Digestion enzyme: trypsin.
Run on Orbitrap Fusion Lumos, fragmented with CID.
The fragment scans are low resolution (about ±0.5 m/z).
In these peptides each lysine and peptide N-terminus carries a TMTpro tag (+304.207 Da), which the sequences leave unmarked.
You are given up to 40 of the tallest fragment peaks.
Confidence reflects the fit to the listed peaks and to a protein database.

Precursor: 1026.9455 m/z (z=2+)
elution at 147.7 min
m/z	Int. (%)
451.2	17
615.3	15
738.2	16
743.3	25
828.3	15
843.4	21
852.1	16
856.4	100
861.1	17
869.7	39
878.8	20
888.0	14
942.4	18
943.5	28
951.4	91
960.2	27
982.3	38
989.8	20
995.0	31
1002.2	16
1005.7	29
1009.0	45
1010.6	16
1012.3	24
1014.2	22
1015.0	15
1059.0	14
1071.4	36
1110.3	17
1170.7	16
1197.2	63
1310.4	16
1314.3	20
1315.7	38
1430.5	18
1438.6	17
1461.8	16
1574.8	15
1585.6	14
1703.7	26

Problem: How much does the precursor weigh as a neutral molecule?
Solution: 2051.876 Da, the result of (m/z minus 1.00728) times 2.

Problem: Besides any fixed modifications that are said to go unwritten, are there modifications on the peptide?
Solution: No modifications to list.

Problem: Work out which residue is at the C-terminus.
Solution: Aspartate (D).

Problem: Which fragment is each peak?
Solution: 615.3 b2; 738.2 y7; 743.3 b3; 856.4 b4; 943.5 b5; 982.3 y9; 1071.4 b6; 1110.3 y10; 1197.2 y11; 1310.4 y12; 1315.7 b8; 1430.5 b9; 1438.6 y13; 1585.6 y14; 1703.7 b12

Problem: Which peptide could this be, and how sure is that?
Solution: {"YFQISQDEDGSESED": "99%"}

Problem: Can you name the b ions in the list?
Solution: b2, b3, b4, b5, b6, b8, b9 and b12.

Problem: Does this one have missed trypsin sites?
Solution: None.